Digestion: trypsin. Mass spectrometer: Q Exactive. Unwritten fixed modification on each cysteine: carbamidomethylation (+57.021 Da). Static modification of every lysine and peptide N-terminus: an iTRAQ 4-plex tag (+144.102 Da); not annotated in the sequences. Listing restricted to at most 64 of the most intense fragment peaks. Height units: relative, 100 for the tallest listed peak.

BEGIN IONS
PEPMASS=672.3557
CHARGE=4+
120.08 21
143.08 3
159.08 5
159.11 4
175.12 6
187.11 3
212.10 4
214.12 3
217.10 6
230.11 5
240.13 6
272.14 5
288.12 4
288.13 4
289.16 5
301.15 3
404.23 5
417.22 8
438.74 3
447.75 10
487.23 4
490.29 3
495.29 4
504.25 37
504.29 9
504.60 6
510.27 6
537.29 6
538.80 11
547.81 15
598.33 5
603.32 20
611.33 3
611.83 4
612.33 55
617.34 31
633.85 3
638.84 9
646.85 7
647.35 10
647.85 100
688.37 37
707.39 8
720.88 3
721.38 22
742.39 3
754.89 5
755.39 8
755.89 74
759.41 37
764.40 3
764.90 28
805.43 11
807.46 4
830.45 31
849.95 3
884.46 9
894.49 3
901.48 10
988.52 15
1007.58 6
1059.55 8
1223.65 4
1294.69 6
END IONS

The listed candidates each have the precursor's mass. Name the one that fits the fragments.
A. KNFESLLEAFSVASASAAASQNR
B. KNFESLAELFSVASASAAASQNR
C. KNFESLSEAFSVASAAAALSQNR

Answer: C (KNFESLSEAFSVASAAAALSQNR).

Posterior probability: 0.99
Annotated peaks: immonium F (120.08), AA internal (143.08), AS internal (159.08), SV-CO internal (159.11), y1 (175.12), SV internal (187.11), ASA-H2O internal (212.10), AAA internal (214.12), ASA internal (230.11), y2-NH3 (272.14), SEA internal (288.12), y2 (289.16), ASAA internal (301.15), b4++ (404.23), y3 (417.22), b5-H2O++ (438.74), b5++ (447.75), y4-NH3 (487.23), b6-H2O++ (495.29), y4 (504.25), b6++ (504.29), b7-H2O++ (538.80), b7++ (547.81), b8-H2O++ (603.32), b8++ (612.33), y5 (617.34), b9-H2O++ (638.84), b9++ (647.85), y6 (688.37), b10++ (721.38), y7-NH3 (742.39), b11-H2O++ (755.89), y7 (759.41), b11++ (764.90), b12-H2O++ (805.43), b4 (807.46), y8 (830.45), b13++ (849.95), y9-NH3 (884.46), b5 (894.49), y9 (901.48), y10 (988.52), b6 (1007.58), y11 (1059.55), b8 (1223.65), b9 (1294.69)